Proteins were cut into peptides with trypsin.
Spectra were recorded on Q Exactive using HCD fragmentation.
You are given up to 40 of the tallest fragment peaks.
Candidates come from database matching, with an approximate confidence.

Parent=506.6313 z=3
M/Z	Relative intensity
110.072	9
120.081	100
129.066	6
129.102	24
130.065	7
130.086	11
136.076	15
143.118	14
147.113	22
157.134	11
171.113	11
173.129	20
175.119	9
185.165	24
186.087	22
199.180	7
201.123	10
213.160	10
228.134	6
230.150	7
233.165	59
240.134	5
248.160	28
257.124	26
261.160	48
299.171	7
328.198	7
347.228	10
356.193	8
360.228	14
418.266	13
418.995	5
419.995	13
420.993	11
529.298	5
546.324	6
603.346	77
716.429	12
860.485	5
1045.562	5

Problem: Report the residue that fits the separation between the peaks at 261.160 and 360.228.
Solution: Measured gap 99.068 versus residue mass 99.068: a match to valine (V).

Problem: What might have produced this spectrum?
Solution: FLVLGGAGSIGQAVTK
ID confidence: 0.90

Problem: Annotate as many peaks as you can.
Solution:
120.081 → immonium F
603.346 → y6
233.165 → a2
261.160 → b2
248.160 → y2
257.124 → int GQA
129.102 → y1-H2O
185.165 → int LV-CO
147.113 → y1
186.087 → int GQ
360.228 → b3
143.118 → int LG-CO
418.266 → y4
716.429 → y7
130.086 → y1-NH3
171.113 → int LG
213.160 → int LV
347.228 → y3
201.123 → y4-NH3++
356.193 → int GQAV
299.171 → int IGQ
230.150 → y2-H2O
228.134 → int LGG
129.066 → int GA
546.324 → y5
860.485 → y9
529.298 → y5-NH3
1045.562 → y12

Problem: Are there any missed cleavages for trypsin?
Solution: No site was missed.